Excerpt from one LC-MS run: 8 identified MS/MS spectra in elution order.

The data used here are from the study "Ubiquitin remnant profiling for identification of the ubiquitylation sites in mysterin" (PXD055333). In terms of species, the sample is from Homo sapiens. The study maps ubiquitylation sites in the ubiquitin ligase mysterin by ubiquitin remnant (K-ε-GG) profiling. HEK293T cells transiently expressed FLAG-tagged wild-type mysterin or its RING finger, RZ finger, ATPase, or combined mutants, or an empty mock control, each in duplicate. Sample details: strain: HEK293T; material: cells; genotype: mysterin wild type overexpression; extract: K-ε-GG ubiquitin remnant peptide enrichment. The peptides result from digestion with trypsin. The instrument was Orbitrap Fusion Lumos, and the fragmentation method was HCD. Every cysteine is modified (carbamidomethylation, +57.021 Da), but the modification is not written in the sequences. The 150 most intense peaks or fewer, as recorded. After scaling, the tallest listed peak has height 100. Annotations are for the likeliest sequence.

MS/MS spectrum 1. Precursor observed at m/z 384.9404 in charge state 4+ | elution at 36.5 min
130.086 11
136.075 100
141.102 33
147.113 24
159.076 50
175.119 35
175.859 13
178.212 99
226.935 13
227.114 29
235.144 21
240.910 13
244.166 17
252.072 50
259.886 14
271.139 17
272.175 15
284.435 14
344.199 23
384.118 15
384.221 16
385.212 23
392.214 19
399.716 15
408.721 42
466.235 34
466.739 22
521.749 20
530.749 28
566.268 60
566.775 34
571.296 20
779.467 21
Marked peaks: 175.119 (y1), 344.199 (y5++), 408.721 (y6++), 466.235 (y7++), 530.749 (y8++), 566.268 (y9++), 571.296 (y4-NH3), 399.716 (y6-H2O++), 521.749 (y8-H2O++), 136.075 (immonium Y), 466.739 (y7++ iso1)
First choice: YK[GG]AEDEVQRER
Certainty: confident
Next best: none
Protein match: Heat shock 70 kDa protein 1A (HSPA1A, P0DMV8)
Protein's organism: Homo sapiens
Observed mass: 1535.732 Da

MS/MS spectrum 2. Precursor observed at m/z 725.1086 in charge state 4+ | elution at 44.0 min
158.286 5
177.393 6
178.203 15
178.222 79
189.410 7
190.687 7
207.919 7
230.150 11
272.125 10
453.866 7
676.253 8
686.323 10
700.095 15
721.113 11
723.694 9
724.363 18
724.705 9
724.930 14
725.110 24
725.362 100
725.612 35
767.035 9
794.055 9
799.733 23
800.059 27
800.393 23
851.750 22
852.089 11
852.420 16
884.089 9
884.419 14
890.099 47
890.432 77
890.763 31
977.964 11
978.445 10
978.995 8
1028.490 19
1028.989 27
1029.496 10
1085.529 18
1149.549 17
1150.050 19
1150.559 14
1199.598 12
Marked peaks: 977.964 (y15++), 1028.490 (y16++), 1149.549 (y18++), 799.733 (y19+++), 851.750 (y21+++), 890.099 (y22+++), 230.150 (b2), 686.323 (y11-H2O++), 725.110 (precursor++++), 272.125 (DGV internal), 852.089 (y21+++ iso1), 852.420 (y21+++ iso2), 890.432 (y22+++ iso1), 890.763 (y22+++ iso2), 1028.989 (y16++ iso1), 1029.496 (y16++ iso2), 1150.050 (y18++ iso1), 1150.559 (y18++ iso2)
First choice: TKDGVVEITGK[GG]HEERQDEHGYISR
Certainty: probable
Next best: none
Protein match: Heat shock protein beta-1 (HSPB1, P04792)
Protein's organism: Homo sapiens
Observed mass: 2896.405 Da

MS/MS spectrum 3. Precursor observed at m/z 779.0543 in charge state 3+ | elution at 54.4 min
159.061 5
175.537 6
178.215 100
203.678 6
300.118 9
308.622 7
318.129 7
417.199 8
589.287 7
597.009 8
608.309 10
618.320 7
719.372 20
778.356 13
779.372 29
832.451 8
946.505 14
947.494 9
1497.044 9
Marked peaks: 618.320 (y5), 719.372 (y6), 832.451 (y7), 946.505 (y8), 318.129 (b3), 417.199 (b4), 300.118 (b3-H2O)
First choice: STEVQK[GG]SQSTAQNLTSDIQR
Certainty: probable
Next best: none
Protein match: Intraflagellar transport protein 74 homolog (IFT74, Q96LB3)
Protein's organism: Homo sapiens
Observed mass: 2334.141 Da

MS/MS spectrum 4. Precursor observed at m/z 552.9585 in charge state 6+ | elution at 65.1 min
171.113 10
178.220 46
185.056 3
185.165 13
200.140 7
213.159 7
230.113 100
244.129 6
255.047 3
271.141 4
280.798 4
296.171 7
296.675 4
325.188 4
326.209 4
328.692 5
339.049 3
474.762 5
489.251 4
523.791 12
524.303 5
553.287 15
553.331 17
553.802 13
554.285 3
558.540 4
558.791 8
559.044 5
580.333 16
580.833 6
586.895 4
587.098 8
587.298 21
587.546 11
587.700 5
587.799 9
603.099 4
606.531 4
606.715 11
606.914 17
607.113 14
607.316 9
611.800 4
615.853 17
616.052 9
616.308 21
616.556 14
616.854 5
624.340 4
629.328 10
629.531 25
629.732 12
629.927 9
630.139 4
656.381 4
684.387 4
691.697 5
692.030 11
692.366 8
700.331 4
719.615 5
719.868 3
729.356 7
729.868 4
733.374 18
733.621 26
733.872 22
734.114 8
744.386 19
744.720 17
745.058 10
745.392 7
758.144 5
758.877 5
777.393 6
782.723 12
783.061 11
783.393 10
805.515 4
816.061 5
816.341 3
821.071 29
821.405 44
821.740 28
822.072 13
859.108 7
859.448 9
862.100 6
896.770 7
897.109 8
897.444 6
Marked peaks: 296.171 (y4++), 523.791 (y9++), 580.333 (y10++), 615.853 (y11++), 684.387 (y12++), 624.340 (y16+++), 691.697 (y18+++), 744.386 (y20+++), 782.723 (y21+++), 821.071 (y22+++), 896.770 (y24+++), 171.113 (b2), 296.675 (y4++ iso1), 580.833 (y10++ iso1), 692.030 (y18+++ iso1), 692.366 (y18+++ iso2), 744.720 (y20+++ iso1), 745.058 (y20+++ iso2), 745.392 (y20+++ iso3), 783.061 (y21+++ iso1), 783.393 (y21+++ iso2), 821.405 (y22+++ iso1), 821.740 (y22+++ iso2), 822.072 (y22+++ iso3), 897.109 (y24+++ iso1), 897.444 (y24+++ iso2)
First choice: AVIVK[GG]NIDDGTSDRPYSHALVAGIDRYPR
Certainty: probable
Next best: none
Protein match: Large ribosomal subunit protein eL27 (RPL27, P61353)
Protein's organism: Homo sapiens
Observed mass: 3311.707 Da

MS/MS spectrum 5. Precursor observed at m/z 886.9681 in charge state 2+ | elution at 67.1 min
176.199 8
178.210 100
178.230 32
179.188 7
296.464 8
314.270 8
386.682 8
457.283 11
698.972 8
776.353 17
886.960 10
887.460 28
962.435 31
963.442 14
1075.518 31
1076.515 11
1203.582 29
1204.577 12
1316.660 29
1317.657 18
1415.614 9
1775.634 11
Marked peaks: 776.353 (y7), 962.435 (y8), 1075.518 (y9), 1203.582 (y10), 1316.660 (y11), 457.283 (b3), 963.442 (y8 iso1), 1076.515 (y9 iso1), 1204.577 (y10 iso1), 1317.657 (y11 iso1)
First choice: TIK[GG]LQIWDTAGQER
Certainty: probable
Next best: none
Observed mass: 1771.922 Da

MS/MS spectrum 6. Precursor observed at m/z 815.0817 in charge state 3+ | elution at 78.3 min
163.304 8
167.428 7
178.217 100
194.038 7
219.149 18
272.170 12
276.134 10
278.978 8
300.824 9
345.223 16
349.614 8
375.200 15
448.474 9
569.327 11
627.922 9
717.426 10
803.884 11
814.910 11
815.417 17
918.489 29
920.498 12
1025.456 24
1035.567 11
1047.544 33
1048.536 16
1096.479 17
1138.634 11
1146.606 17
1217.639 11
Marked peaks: 345.223 (y3), 717.426 (y7), 918.489 (y9), 1047.544 (y10), 1146.606 (y11), 1217.639 (y12), 375.200 (b3), 219.149 (a2)
First choice: VFQVEYAM[Oxidation]K[GG]AVENSSTAIGIR
Certainty: probable
Next best: none
Protein match: Proteasome subunit alpha type-3 (PSMA3, P25788)
Protein's organism: Homo sapiens
Observed mass: 2442.223 Da

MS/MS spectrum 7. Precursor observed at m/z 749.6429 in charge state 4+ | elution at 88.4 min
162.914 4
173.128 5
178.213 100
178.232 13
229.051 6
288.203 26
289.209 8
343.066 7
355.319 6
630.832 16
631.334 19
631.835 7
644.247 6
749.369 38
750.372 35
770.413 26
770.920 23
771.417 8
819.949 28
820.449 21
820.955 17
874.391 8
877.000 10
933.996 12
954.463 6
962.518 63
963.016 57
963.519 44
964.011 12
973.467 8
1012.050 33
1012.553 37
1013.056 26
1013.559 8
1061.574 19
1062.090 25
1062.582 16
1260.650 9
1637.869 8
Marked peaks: 288.203 (y2), 770.413 (y13++), 819.949 (y14++), 933.996 (y16++), 962.518 (y17++), 1012.050 (y18++), 1061.574 (y19++), 874.391 (b8), 973.467 (b9), 289.209 (y2 iso1), 770.920 (y13++ iso1), 771.417 (y13++ iso2), 820.449 (y14++ iso1), 820.955 (y14++ iso2), 963.016 (y17++ iso1), 963.519 (y17++ iso2), 1012.553 (y18++ iso1), 1013.056 (y18++ iso2), 1013.559 (y18++ iso3)
First choice: MSINAEEVVVGDLVEVK[GG]GGDRIPADLR
Certainty: probable
Next best: none
Protein match: Sodium/potassium-transporting ATPase subunit alpha-1 (ATP1A1, P05023)
Protein's organism: Homo sapiens
Observed mass: 2994.542 Da

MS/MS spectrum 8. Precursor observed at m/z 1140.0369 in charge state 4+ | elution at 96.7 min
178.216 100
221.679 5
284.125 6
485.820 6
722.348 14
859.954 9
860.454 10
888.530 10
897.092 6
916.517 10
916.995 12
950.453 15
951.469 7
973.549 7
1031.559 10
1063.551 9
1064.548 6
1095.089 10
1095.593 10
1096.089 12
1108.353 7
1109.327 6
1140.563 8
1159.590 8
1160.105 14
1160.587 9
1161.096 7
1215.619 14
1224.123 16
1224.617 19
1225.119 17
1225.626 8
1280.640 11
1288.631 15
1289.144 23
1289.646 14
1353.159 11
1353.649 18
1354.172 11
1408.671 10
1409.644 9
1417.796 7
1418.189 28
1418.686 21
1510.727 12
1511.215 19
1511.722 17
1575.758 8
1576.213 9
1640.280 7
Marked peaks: 859.954 (y14++), 916.517 (y15++), 1095.089 (y18++), 1159.590 (y19++), 1224.123 (y20++), 1288.631 (y21++), 1353.159 (y22++), 1510.727 (y25++), 284.125 (b3), 722.348 (b7), 950.453 (b9), 1063.551 (b10), 1408.671 (b13), 1215.619 (y20-NH3++), 860.454 (y14++ iso1), 1064.548 (b10 iso1), 1095.593 (y18++ iso1), 1096.089 (y18++ iso2), 1224.617 (y20++ iso1), 1225.119 (y20++ iso2), 1225.626 (y20++ iso3), 1289.144 (y21++ iso1), 1289.646 (y21++ iso2), 1353.649 (y22++ iso1)
First choice: GPENPQVEVLSEEEGEEEEEEEDILSLAEEK[GG]YRPAALEK
Certainty: probable
Next best: none
Protein match: Ubiquitin carboxyl-terminal hydrolase 34 (USP34, Q70CQ2)
Protein's organism: Homo sapiens
Observed mass: 4556.118 Da